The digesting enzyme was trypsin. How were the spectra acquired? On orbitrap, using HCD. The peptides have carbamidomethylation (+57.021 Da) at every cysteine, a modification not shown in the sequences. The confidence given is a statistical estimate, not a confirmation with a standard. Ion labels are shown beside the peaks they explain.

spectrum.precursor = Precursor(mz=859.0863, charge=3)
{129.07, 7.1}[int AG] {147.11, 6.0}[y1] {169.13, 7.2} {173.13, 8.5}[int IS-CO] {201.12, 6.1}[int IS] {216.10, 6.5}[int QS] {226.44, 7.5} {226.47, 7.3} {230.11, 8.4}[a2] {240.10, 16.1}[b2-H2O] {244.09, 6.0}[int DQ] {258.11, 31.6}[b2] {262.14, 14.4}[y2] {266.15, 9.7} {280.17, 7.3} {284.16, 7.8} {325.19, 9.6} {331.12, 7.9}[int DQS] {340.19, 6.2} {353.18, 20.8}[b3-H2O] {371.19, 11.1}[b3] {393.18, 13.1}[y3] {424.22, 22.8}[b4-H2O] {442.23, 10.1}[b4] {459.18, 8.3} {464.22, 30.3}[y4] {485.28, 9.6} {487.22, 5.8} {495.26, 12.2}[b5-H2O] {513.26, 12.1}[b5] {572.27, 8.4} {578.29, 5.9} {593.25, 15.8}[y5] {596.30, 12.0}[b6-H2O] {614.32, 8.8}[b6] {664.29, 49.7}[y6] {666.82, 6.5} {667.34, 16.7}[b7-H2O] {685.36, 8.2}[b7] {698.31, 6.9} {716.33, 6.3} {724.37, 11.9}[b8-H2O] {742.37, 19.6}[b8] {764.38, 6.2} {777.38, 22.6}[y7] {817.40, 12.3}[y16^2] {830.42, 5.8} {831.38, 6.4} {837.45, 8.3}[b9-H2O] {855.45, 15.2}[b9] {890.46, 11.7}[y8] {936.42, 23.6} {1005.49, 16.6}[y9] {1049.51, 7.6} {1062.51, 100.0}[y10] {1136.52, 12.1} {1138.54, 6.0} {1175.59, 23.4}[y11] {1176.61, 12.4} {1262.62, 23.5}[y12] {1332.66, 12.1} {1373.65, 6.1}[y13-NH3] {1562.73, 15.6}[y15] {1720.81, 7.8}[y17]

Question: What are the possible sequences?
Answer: EQIAATAGISAGDQSIGDLIAEAMDK
Conf.: 0.99
Runners-up: -

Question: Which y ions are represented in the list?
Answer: y1, y2, y3, y4, y5, y6, y7, y8, y9, y10, y11, y12, y15, y16 and y17.

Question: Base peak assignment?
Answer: The signal at m/z 1062.51 corresponds to y10, namely the last 10 residues (GDLIAEAMDK), charge 1+.

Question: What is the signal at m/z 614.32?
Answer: The peak at m/z 614.32 is assigned to b6, which represents the first 6 residues (EQIAAT), charge 1+.

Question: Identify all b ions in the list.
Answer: b2, b3, b4, b5, b6, b7, b8 and b9.